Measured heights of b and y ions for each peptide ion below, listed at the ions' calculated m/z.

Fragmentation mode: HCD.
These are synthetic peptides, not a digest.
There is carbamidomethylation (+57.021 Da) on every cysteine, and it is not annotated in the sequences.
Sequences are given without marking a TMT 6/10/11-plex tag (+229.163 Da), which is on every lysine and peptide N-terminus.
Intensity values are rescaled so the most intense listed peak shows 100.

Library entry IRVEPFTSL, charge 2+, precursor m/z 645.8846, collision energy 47
364.237|100.0 <b4++>, 412.763|86.8 <b5++>,
219.134|61.8 <y2>, 132.102|55.9 <y1>,
343.254|47.1 <b1>, 499.355|32.3 <b2>,
727.466|27.9 <b4>, 486.297|22.1 <b6++>,
598.424|5.9 <b3>, 824.519|5.9 <b5>,
971.588|5.9 <b6>, 536.821|4.4 <b7++>,
564.303|4.4 <y5>, 948.515|4.4 <y8>,
320.182|2.9 <y3>

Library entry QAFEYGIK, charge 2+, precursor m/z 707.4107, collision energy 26
1056.593|100.0 <y7>, 358.229|95.0 <b1>,
376.276|89.0 <y1>, 705.377|83.0 <b4>,
709.445|78.0 <y4>, 985.556|64.0 <y6>,
429.266|63.0 <b2>, 546.381|55.0 <y3>,
838.487|49.0 <y5>, 1038.546|49.0 <b7>,
576.334|44.0 <b3>, 868.440|37.0 <b5>,
925.462|31.0 <b6>, 489.360|17.0 <y2>

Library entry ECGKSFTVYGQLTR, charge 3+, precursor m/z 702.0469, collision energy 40
175.119|100.0 <y1>, 634.839|91.0 <b7++>,
684.373|66.0 <b8++>, 359.213|45.0 <b1>,
737.394|41.0 <y6>, 584.315|37.0 <b6++>,
794.416|37.0 <b10++>, 765.905|33.0 <b9++>,
937.510|33.0 <y8>, 1171.611|33.0 <y10>,
858.445|32.0 <b11++>, 574.331|30.0 <y5>,
836.462|30.0 <y7>, 873.464|26.0 <y13++>,
1084.579|26.0 <y9>, 510.781|22.0 <b5++>,
965.511|21.0 <b13++>, 467.265|19.0 <b4++>,
519.243|15.0 <b2>, 276.167|14.0 <y2>,
793.449|12.0 <y12++>, 389.251|10.0 <y3>,
517.309|8.0 <y4>, 576.265|8.0 <b3>,
1167.623|4.0 <b6>, 1268.671|4.0 <b7>,
764.938|3.0 <y11++>, 933.523|3.0 <b4>